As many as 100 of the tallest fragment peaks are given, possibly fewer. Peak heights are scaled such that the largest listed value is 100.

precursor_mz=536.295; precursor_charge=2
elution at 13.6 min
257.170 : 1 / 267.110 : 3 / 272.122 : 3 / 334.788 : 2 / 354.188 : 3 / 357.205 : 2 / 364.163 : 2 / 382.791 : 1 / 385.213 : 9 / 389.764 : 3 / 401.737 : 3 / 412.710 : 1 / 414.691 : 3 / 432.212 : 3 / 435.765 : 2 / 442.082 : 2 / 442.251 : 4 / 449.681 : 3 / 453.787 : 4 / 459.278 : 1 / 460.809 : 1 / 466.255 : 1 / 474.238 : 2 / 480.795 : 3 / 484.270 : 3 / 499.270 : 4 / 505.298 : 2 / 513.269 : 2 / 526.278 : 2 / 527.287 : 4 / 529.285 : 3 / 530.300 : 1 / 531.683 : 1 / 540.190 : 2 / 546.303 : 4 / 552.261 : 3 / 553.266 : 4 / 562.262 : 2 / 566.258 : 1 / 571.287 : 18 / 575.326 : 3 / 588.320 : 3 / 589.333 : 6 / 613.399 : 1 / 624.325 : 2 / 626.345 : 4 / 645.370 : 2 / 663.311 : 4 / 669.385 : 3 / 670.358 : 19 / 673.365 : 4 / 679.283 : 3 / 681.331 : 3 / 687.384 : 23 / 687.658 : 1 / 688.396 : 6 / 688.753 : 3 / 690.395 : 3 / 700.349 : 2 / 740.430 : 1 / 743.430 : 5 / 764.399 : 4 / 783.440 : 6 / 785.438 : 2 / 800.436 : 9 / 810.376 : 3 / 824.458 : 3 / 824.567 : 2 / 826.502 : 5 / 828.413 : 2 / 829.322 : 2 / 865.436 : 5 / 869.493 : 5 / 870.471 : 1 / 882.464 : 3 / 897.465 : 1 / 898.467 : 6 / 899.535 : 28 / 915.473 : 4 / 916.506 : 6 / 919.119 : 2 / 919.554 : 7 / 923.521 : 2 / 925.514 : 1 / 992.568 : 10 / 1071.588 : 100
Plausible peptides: {"GDVIVEAGRR": "99%"}
Formula: C44H78N16O15
Share of listed intensity explained: 52%
Cleavages seen: 6 of 9
Order not shown by the fragments: G1-D2, A7-R9
Peak identities: b3+ 272.122; b4+ 385.213; y4-NH3+ 442.251; y4+ 459.278; b5-H2O+ 466.255; b5+ 484.270; y9-NH3++ 499.270; p-H2O++ 527.287; y5-NH3+ 571.287; y5+ 588.320; y6-H2O+ 669.385; y6-NH3+ 670.358; y6+ 687.384; y7-NH3+ 783.440; b9+ 897.465; y8+ 899.535; p+ 1071.588

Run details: The digest was prepared with trypsin. Data acquired on timsTOF Pro.